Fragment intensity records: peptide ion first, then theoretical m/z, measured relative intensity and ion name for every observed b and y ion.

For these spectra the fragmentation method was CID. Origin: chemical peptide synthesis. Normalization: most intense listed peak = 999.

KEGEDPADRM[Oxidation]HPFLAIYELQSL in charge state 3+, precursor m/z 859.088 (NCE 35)
[
258.14=5 [b2]
280.12=3 [b5^2]
315.17=3 [b3]
347.19=34 [y3]
364.17=1 [b7^2]
444.21=13 [b4]
460.28=18 [y4]
559.24=214 [b5]
573.25=13 [b10^2]
589.32=15 [y5]
641.78=130 [b11^2]
656.29=11 [b6]
690.30=17 [b12^2]
727.33=30 [b7]
752.38=54 [y6]
763.84=48 [b13^2]
789.41=23 [y13^2]
820.38=137 [b14^2]
842.35=110 [b8]
865.47=13 [y7]
912.44=465 [b16^2]
924.97=14 [y15^2]
936.50=20 [y8]
993.97=308 [b17^2]
998.45=10 [b9]
1009.01=409 [y17^2]
1049.59=74 [y9]
1058.49=796 [b18^2]
1066.53=33 [y18^2]
1115.04=999 [b19^2]
1131.05=12 [y19^2]
1145.49=11 [b10]
1159.56=91 [y20^2]
1179.07=728 [b20^2]
1196.66=9 [y10]
1222.58=47 [b21^2]
1224.08=174 [y21^2]
1282.55=12 [b11]
1293.71=44 [y11]
1379.60=1 [b12]
1430.77=2 [y12]
1526.67=1 [b13]
1577.80=1 [y13]
1639.75=1 [b14]
1733.90=1 [y14]
]

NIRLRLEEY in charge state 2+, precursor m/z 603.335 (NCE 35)
[
182.08=75 [y1]
228.13=31 [b2]
249.16=4 [b4^2]
311.12=26 [y2]
327.21=87 [b5^2]
355.18=7 [y5^2]
383.76=43 [b6^2]
384.24=61 [b3]
411.72=11 [y6^2]
440.17=92 [y3]
448.28=451 [b7^2]
489.77=51 [y7^2]
497.32=45 [b4]
512.80=999 [b8^2]
546.31=80 [y8^2]
553.25=25 [y4]
653.42=24 [b5]
709.35=54 [y5]
766.50=16 [b6]
822.44=161 [y6]
895.55=43 [b7]
978.54=9 [y7]
1024.59=52 [b8]
1091.62=4 [y8]
]

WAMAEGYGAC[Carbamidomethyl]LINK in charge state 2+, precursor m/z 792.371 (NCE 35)
[
258.12=126 [b2]
261.16=129 [y2]
374.24=98 [y3]
388.21=8 [y7^2]
389.16=160 [b3]
460.20=94 [b4]
469.74=10 [y8^2]
487.32=109 [y4]
498.25=7 [y9^2]
562.77=37 [y10^2]
589.24=237 [b5]
598.29=13 [y11^2]
646.27=86 [b6]
647.35=287 [y5]
663.81=332 [y12^2]
699.33=37 [y13^2]
718.39=177 [y6]
775.41=788 [y7]
809.33=161 [b7]
866.35=57 [b8]
937.39=125 [b9]
938.48=305 [y8]
995.50=999 [y9]
1097.42=73 [b10]
1124.54=531 [y10]
1195.58=462 [y11]
1210.50=129 [b11]
1323.59=314 [b12]
1326.62=264 [y12]
1397.66=30 [y13]
1437.63=81 [b13]
]

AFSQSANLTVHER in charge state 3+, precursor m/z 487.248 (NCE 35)
[
175.12=1 [y1]
219.11=88 [b2]
221.11=3 [y3^2]
270.65=4 [y4^2]
304.16=4 [y2]
306.14=15 [b3]
321.17=9 [y5^2]
377.71=4 [y6^2]
434.20=6 [b4]
434.74=14 [y7^2]
441.22=30 [y3]
470.25=51 [y8^2]
513.77=117 [y9^2]
521.24=7 [b5]
540.29=8 [y4]
577.80=70 [y10^2]
578.79=7 [b11^2]
592.27=2 [b6]
621.32=999 [y11^2]
641.34=11 [y5]
694.85=16 [y12^2]
706.32=2 [b7]
754.42=2 [y6]
819.40=2 [b8]
868.46=1 [y7]
920.45=1 [b9]
939.50=1 [y8]
1019.52=1 [b10]
1026.53=1 [y9]
]